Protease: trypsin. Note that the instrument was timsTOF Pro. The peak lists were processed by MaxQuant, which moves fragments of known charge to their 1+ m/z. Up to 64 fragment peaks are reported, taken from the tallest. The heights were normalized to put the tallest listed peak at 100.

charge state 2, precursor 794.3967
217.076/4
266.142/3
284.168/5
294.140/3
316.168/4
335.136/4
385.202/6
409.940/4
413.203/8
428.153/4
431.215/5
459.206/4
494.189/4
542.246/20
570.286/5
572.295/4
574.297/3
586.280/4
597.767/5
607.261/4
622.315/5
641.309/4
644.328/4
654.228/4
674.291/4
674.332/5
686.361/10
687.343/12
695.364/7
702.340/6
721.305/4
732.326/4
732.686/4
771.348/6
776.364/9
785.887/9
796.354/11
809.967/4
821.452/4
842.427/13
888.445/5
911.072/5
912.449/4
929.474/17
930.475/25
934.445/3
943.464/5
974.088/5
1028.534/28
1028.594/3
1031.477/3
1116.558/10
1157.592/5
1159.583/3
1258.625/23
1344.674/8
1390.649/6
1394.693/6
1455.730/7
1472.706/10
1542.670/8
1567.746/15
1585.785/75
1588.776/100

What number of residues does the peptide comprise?
14 residues in total.

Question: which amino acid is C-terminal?
Lysine [K].

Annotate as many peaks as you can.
{"284.168": "y_2", "842.427": "y_7", "929.474": "y_8", "1028.534": "y_9", "1157.592": "y_10", "1258.625": "y_11", "686.361": "y_12++", "431.215": "b_4", "912.449": "y_8-NH3", "570.286": "y_10-H2O++", "413.203": "b_4-H2O", "542.246": "b_5-H2O", "641.309": "b_6-H2O", "785.887": "precursor-NH3++"}

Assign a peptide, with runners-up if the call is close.
ESLTEVSETVTQHK (prob. 99%)